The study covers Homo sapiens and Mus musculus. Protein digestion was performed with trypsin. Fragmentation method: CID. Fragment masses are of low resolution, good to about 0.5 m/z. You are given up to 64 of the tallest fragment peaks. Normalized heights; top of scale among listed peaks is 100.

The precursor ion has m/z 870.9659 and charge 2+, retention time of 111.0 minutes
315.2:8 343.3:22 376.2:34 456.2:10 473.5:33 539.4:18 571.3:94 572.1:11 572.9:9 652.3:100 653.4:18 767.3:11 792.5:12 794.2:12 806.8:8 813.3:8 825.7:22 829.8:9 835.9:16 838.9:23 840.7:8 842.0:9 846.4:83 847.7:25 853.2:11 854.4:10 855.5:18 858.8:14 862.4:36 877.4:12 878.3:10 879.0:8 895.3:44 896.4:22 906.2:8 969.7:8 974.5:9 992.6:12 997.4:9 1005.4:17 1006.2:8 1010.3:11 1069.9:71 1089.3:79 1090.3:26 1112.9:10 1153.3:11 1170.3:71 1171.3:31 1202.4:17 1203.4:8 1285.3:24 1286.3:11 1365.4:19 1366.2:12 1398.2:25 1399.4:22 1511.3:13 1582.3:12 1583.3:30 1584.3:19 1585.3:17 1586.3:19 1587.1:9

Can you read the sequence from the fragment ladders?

For the precursor at m/z 870.9659 in charge state 2+, the neutral mass is 1739.917 Da.

y-ion series, C-terminus onward, starting at 19.018 (water plus a proton):
y1 376.2: +357.2 = K(+229.16)
y2 539.4: +163.2 = Y
y3 652.3: +112.9 = L/I
y4 767.3: +115.0 = D
y5 895.3: +128.0 = Q
y6 1010.3: +115.0 = D
y7 1170.3: +160.0 = C(+57.02)
y8 1285.3: +115.0 = D
Difference between MH+ and the last y ion: 455.6 = a gap (could be E + P, or L/I + L/I, after taking off the terminal +229.16, in either order)

b ladder, starting at 1.007 for a proton, read from the N-terminus:
b1 343.3: +342.3 = L/I with the terminal +229.16
b2 456.2: +112.9 = L/I
b3 571.3: +115.1 = D
b5 846.4: +275.1 = a gap (could be C(+57.02) + D, or F + Q, or M(+15.99) + Q, in either order)
b7 1089.3: +242.9 = a gap (could be D + Q, or E + N, or G + W, or R + S, in either order)
b8 1202.4: +113.1 = L/I
b9 1365.4: +163.0 = Y
Last b ion to MH+ minus water: 357.5 = K(+229.16)

For the matched peptide, (tmt)-LLDC(cam)DQDLYK(tmt), the calculated mass is 1739.917 Da. Telling L from I takes more than these masses.

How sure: secure, 99%
Annotation: y3+ = 652.3 | b3+ = 571.3 | b5+ = 846.4 | b7+ = 1089.3 | y7+ = 1170.3 | y5+ = 895.3 | y1+ = 376.2 | y7+ M+1 = 1171.3 | b7+ M+1 = 1090.3 | y8+ = 1285.3 | b1+ = 343.3 | y5+ M+1 = 896.4 | b9+ = 1365.4 | y3+ M+1 = 653.4 | y2+ = 539.4 | b8+ = 1202.4 | b9+ M+1 = 1366.2 | y5-H2O+ = 877.4 | y6+ = 1010.3 | y7-NH3+ = 1153.3 | y8+ M+1 = 1286.3 | b3+ M+1 = 572.1 | y4+ = 767.3 | b2+ = 456.2 | a1+ = 315.2 | b8+ M+1 = 1203.4